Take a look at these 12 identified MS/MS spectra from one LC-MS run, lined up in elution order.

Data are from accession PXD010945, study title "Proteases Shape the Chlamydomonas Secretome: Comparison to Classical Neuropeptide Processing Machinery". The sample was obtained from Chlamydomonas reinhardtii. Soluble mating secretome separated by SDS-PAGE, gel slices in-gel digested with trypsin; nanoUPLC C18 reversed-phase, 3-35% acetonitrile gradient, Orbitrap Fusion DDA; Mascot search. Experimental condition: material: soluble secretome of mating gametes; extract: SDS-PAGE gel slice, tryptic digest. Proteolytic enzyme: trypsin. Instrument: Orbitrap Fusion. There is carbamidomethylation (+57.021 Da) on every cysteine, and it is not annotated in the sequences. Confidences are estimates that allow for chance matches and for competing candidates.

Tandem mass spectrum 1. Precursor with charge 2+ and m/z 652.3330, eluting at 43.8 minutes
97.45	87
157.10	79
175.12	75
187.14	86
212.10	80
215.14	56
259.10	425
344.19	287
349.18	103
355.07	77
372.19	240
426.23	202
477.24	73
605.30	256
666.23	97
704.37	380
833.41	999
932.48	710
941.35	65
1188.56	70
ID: GSNLVEVQQSSR
Reliability: near certain
Could also be: nothing close
PTMs: none | Intensity explained: 80% | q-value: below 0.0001 | Precursor neutral mass: 1302.651 Da | Residues the ladder does not order: G1-N3
Annotated peaks:
mz,ion
175.12,y1
259.10,b3
344.19,a4
349.18,y3
372.19,b4
477.24,y4
605.30,y5
704.37,y6
833.41,y7
932.48,y8

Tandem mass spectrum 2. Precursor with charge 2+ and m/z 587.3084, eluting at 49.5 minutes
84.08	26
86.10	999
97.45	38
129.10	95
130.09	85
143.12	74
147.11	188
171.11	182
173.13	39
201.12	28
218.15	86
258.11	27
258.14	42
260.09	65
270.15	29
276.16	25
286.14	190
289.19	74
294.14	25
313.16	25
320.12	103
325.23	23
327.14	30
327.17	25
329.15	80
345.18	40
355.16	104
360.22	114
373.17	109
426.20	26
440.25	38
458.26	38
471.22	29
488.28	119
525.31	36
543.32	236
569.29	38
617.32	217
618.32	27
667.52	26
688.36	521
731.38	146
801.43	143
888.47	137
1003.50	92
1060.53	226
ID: LGDSLAEQAAAK
Reliability: near certain
Could also be: nothing close
PTMs: none | Intensity explained: 77% | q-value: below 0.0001 | Precursor neutral mass: 1172.602 Da | Residues the ladder does not order: none
Annotated peaks:
mz,ion
84.08,imm K-NH3
86.10,imm L/I
129.10,y1-H2O
130.09,y1-NH3
143.12,a2
147.11,y1
171.11,b2
201.12,y2-NH3
218.15,y2
258.11,internal EQ
258.14,a3
260.09,internal GDS
286.14,b3
289.19,y3
329.15,internal AEQ
345.18,a4
355.16,b4-H2O
360.22,y4
373.17,b4
488.28,y5
617.32,y6
688.36,y7
888.47,y9
1003.50,y10
1060.53,y11

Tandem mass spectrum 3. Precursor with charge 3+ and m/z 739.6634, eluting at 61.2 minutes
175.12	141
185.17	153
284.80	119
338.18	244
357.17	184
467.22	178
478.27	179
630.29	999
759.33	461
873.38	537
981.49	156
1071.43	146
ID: VLQHSTSLDTDM(ox)NEYEYR
Reliability: very likely
Could also be: nothing close
PTMs: oxidation on M12 | Intensity explained: 91% | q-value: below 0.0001 | Precursor neutral mass: 2215.968 Da | Residues the ladder does not order: V1-H4, S5-D9, T10-M12
Annotated peaks:
mz,ion
175.12,y1
185.17,a2
338.18,y2
467.22,y3
478.27,b4
630.29,y4
759.33,y5
873.38,y6
981.49,b9
1071.43,y8-CH4SO

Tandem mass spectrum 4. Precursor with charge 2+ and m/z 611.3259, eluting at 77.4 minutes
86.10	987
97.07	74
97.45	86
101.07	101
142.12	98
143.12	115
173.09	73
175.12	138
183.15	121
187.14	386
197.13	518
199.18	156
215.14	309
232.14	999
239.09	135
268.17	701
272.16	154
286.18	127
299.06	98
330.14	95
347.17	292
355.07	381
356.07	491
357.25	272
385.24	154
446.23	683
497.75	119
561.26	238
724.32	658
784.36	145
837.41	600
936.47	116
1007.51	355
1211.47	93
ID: TLAVSYDPVTR
Reliability: very likely
Could also be: nothing close
PTMs: none | Intensity explained: 46% | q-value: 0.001 | Precursor neutral mass: 1220.637 Da | Residues the ladder does not order: T1-L2, S5-T10
Annotated peaks:
mz,ion
86.10,imm L/I
175.12,y1
187.14,a2
197.13,b2-H2O
215.14,b2
268.17,b3-H2O
286.18,b3
357.25,a4
385.24,b4
837.41,y7
936.47,y8
1007.51,y9

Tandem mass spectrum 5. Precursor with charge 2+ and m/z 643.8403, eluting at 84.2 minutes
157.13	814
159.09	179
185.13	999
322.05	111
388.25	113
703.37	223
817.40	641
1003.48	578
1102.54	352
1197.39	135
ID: AIVWNGEELGAK
Reliability: very likely
Could also be: nothing close
PTMs: none | Intensity explained: 94% | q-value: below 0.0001 | Precursor neutral mass: 1285.666 Da | Residues the ladder does not order: A1-I2, G6-E8, L9-K12
Annotated peaks:
mz,ion
157.13,a2
159.09,imm W
185.13,b2
388.25,y4
703.37,y7
817.40,y8
1003.48,y9
1102.54,y10

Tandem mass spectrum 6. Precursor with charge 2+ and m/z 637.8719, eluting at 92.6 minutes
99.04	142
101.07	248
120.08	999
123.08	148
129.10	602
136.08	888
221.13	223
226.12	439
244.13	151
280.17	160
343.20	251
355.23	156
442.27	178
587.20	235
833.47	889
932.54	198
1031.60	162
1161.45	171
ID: DKVVPFLLESK
Reliability: very likely
Could also be: nothing close
PTMs: none | Intensity explained: 62% | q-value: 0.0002 | Precursor neutral mass: 1273.729 Da | Residues the ladder does not order: D1-K2, P5-K11
Annotated peaks:
mz,ion
120.08,imm F
129.10,y1-H2O
226.12,b2-H2O
244.13,b2
343.20,b3
442.27,b4
833.47,y7
932.54,y8
1031.60,y9

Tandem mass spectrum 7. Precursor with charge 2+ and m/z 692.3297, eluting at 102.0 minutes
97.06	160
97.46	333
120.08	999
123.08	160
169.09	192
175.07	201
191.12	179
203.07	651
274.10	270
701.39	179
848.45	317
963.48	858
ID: SDAFDFNEALVR
Reliability: very likely
Could also be: nothing close
PTMs: none | Intensity explained: 77% | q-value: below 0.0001 | Precursor neutral mass: 1382.645 Da | Residues the ladder does not order: S1-D2, N7-R12
Annotated peaks:
mz,ion
120.08,imm F
175.07,a2
203.07,b2
274.10,b3
701.39,y6
848.45,y7
963.48,y8

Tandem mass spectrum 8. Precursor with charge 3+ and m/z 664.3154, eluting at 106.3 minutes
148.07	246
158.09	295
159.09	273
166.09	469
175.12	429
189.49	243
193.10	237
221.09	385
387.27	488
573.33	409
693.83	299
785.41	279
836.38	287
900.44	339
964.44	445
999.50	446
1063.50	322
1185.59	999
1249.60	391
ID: YGVDAVHWVDEM(ox)ADVIR
Reliability: near certain
Could also be: nothing close
PTMs: oxidation on M12 | Intensity explained: 81% | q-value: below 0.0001 | Precursor neutral mass: 1989.924 Da | Residues the ladder does not order: Y1-G2, D4-V6, D10-M12, A13-D14, V15-I16
Annotated peaks:
mz,ion
158.09,y1-NH3
159.09,imm W
175.12,y1
193.10,a2
221.09,b2
387.27,y3
573.33,y5
693.83,y11^2
785.41,y7-CH4SO
836.38,y14^2
900.44,y8-CH4SO
964.44,y8
1063.50,y9
1185.59,y10-CH4SO
1249.60,y10

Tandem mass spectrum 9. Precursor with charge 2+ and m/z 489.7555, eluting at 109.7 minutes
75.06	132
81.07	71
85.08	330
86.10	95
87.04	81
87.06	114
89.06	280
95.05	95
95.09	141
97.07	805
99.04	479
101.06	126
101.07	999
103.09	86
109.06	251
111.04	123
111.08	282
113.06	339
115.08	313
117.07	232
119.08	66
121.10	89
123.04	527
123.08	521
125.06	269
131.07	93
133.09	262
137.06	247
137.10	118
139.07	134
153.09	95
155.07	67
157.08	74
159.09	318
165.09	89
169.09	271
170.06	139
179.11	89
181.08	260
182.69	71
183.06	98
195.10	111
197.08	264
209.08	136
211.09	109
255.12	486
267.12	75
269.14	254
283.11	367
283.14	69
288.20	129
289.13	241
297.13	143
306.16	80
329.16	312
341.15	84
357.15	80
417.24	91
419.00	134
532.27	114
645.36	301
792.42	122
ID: WFLDEIR
Reliability: very likely
Could also be: nothing close
PTMs: none | Intensity explained: 10% | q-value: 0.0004 | Precursor neutral mass: 977.496 Da | Residues the ladder does not order: I6-R7
Annotated peaks:
mz,ion
86.10,imm L/I
159.09,imm W
288.20,y2
306.16,a2
417.24,y3
532.27,y4
645.36,y5
792.42,y6

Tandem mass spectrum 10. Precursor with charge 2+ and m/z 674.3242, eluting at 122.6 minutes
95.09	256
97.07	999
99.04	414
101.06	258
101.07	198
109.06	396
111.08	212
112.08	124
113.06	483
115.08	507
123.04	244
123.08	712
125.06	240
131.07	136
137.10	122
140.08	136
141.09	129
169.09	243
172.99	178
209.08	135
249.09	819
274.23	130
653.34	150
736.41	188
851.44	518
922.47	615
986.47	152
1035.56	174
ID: M(ox)TLADFFALM(ox)R
Reliability: very likely
Could also be: nothing close
PTMs: oxidation on M1 and oxidation on M10 | Intensity explained: 23% | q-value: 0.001 | Precursor neutral mass: 1346.634 Da | Residues the ladder does not order: M1-T2, A4-F6, F7-R11
Annotated peaks:
mz,ion
249.09,b2
653.34,y5
736.41,y6-CH4SO
851.44,y7-CH4SO
986.47,y8
1035.56,y9-CH4SO

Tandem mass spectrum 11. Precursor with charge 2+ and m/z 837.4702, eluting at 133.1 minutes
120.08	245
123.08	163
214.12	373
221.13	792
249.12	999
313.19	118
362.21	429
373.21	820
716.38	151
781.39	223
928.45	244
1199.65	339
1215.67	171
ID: TFLLADVVVTEIPEK
Reliability: very likely
Could also be: nothing close
PTMs: none | Intensity explained: 74% | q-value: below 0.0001 | Precursor neutral mass: 1672.926 Da | Residues the ladder does not order: T1-F2, A5-V9, T10-I12, P13-K15
Annotated peaks:
mz,ion
120.08,imm F
221.13,a2
249.12,b2
362.21,b3
373.21,y3
716.38,y6
1199.65,y11

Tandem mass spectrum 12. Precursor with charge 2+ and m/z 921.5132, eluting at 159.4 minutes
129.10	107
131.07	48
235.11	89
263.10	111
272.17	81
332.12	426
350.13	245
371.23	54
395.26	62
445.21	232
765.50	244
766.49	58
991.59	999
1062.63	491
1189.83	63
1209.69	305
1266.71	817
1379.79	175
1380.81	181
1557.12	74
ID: DFSLLGFAPEPLALVPR
Reliability: near certain
Could also be: nothing close
PTMs: none | Intensity explained: 93% | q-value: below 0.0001 | Precursor neutral mass: 1841.012 Da | Residues the ladder does not order: D1-F2, P9-E10, P11-L14, P16-R17
Annotated peaks:
mz,ion
235.11,a2
263.10,b2
272.17,y2
332.12,b3-H2O
350.13,b3
371.23,y3
395.26,internal PLAL
445.21,b4-H2O
765.50,y7
991.59,y9
1062.63,y10
1209.69,y11
1266.71,y12
1379.79,y13
1380.81,y13 13C